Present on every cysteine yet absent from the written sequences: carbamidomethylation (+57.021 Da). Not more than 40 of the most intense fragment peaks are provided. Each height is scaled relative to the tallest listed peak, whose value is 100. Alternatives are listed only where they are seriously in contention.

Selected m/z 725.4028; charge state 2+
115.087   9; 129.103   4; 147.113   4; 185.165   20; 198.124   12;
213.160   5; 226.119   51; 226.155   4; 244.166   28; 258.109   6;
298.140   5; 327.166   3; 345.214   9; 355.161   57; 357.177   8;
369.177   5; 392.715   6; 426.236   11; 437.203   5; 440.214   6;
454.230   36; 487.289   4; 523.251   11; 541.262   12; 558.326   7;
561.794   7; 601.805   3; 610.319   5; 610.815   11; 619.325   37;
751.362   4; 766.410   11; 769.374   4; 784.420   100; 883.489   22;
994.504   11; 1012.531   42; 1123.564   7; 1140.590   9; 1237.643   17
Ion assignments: 129.10 y1-H2O+; 147.11 y1+; 185.17 a2+; 198.12 int PQ-CO; 213.16 b2+; 226.12 int PQ; 226.16 y2-H2O+; 244.17 y2+; 258.11 int QE; 298.14 int PEA; 345.21 y3+; 355.16 int PQE; 357.18 int QEV; 369.18 int PEAA; 392.72 y8++; 440.21 int PEAAA; 454.23 int PQEV; 487.29 y5+; 541.26 int PEAAAT; 558.33 y6+; 561.79 y11-H2O++; 610.32 y12-H2O++; 610.82 y12-NH3++; 619.33 y12++; 766.41 y8-H2O+; 784.42 y8+; 883.49 y9+; 1012.53 y10+; 1123.56 y11-NH3+; 1140.59 y11+; 1237.64 y12+
ID: VIPQEVPEAAATPK [0.99]
Modified residues: none; Theoretical neutral mass: 1448.7875 Da; Precursor error: +2.4 ppm; Backbone bonds with an ion: 10 of 13; Protein's organism: Vibrio cholerae; Observed mass: 1448.791 Da

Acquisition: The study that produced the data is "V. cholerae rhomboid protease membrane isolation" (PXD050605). In terms of species, the sample is from Vibrio cholerae O1 biovar El Tor str. N16961. Sample details: strain: N16961; material: membrane fraction; fraction: gel band 10. Cleavage enzyme: trypsin. The instrument in this experiment was Orbitrap Fusion Lumos.